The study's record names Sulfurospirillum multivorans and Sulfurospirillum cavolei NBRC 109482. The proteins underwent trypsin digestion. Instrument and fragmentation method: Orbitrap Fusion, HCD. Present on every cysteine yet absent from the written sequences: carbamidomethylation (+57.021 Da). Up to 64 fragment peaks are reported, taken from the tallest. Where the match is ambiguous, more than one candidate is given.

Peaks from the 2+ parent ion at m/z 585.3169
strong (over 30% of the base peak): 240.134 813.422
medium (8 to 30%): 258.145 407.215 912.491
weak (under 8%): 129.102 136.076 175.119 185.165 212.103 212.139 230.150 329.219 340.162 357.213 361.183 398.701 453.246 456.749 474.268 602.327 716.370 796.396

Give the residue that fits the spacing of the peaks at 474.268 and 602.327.
With a residue mass of 128.059, glutamine (Q) matches the gap of 128.059.

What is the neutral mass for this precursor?
Take the m/z, subtract 1.00728, multiply what remains by 2, and you get 1168.619 Da.

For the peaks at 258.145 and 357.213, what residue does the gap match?
Here the gap is 99.068, a match for valine (V) with its residue mass of 99.068.

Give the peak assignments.
y7	813.42
b3-18	240.13
b3	258.15
y7^2	407.22
y8	912.49
y6	716.37
a4	329.22
b4	357.21
y8^2	456.75
y1	175.12
y3	361.18
y7-17	796.40
y5	602.33
y4	474.27
int. PNQ	340.16
a3	230.15
int. PN	212.10
y7-17^2	398.70
int. PNQL	453.25

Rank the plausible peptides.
{"GSIVPNQLGER": "99%"}

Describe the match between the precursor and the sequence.
The error is -0.7 ppm relative to the theoretical m/z of 585.3173.

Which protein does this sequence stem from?
CRISPR-associated protein Cas7 (SMUL_1142, A0AA86DXU5, Sulfurospirillum multivorans), residues 66 to 76.

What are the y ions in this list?
y1, y3, y4, y5, y6, y7 and y8.